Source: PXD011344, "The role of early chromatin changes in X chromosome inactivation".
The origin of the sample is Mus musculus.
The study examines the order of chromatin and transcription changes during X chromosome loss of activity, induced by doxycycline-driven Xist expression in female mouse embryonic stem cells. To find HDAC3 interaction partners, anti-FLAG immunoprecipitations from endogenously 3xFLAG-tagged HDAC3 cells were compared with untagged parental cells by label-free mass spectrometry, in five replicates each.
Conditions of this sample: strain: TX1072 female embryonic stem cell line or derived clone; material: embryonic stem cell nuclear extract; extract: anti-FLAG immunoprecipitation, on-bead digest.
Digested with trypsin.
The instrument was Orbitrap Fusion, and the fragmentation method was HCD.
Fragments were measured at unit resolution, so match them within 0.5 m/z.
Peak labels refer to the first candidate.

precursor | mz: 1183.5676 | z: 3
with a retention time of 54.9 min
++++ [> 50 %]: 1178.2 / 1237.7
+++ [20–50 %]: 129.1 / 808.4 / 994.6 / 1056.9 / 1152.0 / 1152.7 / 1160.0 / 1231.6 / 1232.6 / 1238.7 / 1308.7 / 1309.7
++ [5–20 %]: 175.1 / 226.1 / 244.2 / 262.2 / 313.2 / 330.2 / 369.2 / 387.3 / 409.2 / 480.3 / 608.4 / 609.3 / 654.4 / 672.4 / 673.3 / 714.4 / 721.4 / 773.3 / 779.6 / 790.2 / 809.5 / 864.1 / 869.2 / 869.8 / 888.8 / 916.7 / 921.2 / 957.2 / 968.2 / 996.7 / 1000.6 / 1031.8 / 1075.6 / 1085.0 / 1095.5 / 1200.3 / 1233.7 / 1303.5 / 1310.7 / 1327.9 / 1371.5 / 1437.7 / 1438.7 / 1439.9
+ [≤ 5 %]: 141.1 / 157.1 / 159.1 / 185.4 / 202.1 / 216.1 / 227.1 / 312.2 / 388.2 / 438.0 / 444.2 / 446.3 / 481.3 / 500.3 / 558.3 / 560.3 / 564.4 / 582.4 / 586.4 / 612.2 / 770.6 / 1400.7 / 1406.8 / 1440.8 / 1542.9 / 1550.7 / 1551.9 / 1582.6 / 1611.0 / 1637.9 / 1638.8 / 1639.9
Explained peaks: {"y1 +R": 175.1, "y2 +S": 262.2, "y3 +F": 409.2, "y4 +A": 480.3, "y5 +Q": 608.4, "y6 +L": 721.4, "y7 +S": 808.4, "y9 +SV": 994.6, "y12 +GAD": 1237.7, "y13 +A": 1308.7, "y14 +E": 1437.7, "y16 +SL": 1637.9, "y19++ +PEA": 968.2, "y20++ +G": 996.7, "y22++ +GT": 1075.6, "y24++ +PA": 1160.0, "b2 +NS": 202.1, "b3 +K": 330.2, "b4 +G": 387.3, "b7 +PGM": 672.4, "b8 +T": 773.3, "b13": 1231.6, "b17++": 779.6, "b20++ +GPE": 921.2, "b23++ +ASL": 1056.9, "y2-H2O": 244.2, "b3-H2O": 312.2, "b3-NH3": 313.2, "b4-H2O": 369.2, "b7-H2O": 654.4, "b4 isotope": 388.2, "y4 isotope": 481.3, "y7 isotope": 809.5, "b13 isotope": 1232.6, "y12 isotope": 1238.7, "y16 isotope": 1638.8}
Sequences that fit:
- NSKGPGMTGTKGDPAGTGPEASLEAGADSVSLQAFSR - 99%
Mods: none | Chemical formula: C147H238N44O56S | Precursor error: -1.1 ppm | Share of listed intensity explained: 49% | Bonds covered: 22 of 36 | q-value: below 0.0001 | Species: Mus musculus | Neutral mass: 3547.681 Da | Order not shown by the fragments: N1-S2, P5-M7, G9-D13, P14-A15, G16-T17, P19-E20, S22-L23, G26-D28, S29-V30